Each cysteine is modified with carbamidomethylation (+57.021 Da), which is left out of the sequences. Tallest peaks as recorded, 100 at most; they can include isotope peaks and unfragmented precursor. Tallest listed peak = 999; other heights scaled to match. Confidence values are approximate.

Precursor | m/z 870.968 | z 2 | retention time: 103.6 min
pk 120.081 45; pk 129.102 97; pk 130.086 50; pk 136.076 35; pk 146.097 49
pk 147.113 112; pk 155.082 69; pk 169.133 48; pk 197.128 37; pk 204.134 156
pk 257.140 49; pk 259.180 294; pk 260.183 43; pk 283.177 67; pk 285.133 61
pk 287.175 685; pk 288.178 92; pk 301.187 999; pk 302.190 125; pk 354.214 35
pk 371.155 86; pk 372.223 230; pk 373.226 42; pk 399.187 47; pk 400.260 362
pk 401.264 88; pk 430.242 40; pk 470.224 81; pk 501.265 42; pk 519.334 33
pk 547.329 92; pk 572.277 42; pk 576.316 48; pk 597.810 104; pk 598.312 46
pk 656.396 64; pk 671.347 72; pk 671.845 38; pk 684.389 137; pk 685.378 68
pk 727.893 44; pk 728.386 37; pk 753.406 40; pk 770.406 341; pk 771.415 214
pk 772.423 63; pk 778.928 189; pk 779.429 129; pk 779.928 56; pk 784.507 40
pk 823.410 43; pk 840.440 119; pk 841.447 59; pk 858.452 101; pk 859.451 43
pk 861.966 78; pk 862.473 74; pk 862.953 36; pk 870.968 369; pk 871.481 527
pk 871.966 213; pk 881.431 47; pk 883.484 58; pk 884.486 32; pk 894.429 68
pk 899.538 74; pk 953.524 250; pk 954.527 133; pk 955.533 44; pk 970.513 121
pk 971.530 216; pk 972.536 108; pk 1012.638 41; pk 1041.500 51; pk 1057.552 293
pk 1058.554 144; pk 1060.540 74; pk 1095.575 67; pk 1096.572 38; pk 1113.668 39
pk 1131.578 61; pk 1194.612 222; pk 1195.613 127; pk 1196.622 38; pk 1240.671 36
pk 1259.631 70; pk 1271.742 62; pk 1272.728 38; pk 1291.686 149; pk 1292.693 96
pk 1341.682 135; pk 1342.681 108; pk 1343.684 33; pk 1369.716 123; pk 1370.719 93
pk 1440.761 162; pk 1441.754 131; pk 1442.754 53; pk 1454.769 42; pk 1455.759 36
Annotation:
y1	147.113
y2	204.134
y3	301.187
y4	372.223
y5	501.265
y8	770.406
y9	883.484
y10	970.513
y11	1057.552
y12	1194.612
y12^2+	597.810
y13	1341.682
y13^2+	671.347
y14	1454.769
y14^2+	727.893
b2	287.175
b3	400.260
b4	547.329
b5	684.389
b7	858.452
b8	971.530
b11	1240.671
b12	1369.716
b13	1440.761
y1-H2O	129.102
y1-NH3	130.086
y3-H2O	283.177
y4-H2O	354.214
b6-H2O	753.406
b7-H2O	840.440
b8-H2O	953.524
b10-H2O^2+	576.316
a2	259.180
a4	519.334
a5	656.396
precursor-H2O^2+	861.966
precursor^2+	870.968
int PG	155.082
int FH-CO	257.140
int FH	285.133
int PTAE	399.187
int PTAEA	470.224
immonium F	120.081
a2 13C	260.183
b2 13C	288.178
y3 13C	302.190
y4 13C	373.226
b3 13C	401.264
y12^2+ 13C	598.312
y13^2+ 13C	671.845
y8 13C	771.415
y8 13C2	772.423
b7-H2O 13C	841.447
b7 13C	859.451
precursor-H2O^2+ 13C	862.473
y9 13C	884.486
b8-H2O 13C	954.527
b8-H2O 13C2	955.533
b8 13C	972.536
y11 13C	1058.554
y12 13C	1195.613
y12 13C2	1196.622
y13 13C	1342.681
y13 13C2	1343.684
b12 13C	1370.719
b13 13C	1441.754
b13 13C2	1442.754
Candidate: [+26.0157]-LFIFHSSLPTAEAPGK
Reliability: 0.85
Modifications: an acetaldehyde adduct on the N-terminus
Explained intensity: 77%
Bond coverage: 12 of 15
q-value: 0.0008
Residues whose order the peaks leave open: L1-F2, P9-A11

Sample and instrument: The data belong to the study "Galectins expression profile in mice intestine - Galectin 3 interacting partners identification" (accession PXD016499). This sample is of Mus musculus origin. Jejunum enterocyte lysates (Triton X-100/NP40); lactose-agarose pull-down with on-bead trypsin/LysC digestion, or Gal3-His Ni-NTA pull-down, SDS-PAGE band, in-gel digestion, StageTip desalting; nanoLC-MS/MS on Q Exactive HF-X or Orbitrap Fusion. Sample details: strain: C57BL/6; material: jejunum enterocytes. Proteolysis was carried out with trypsin. Which fragmentation method? HCD.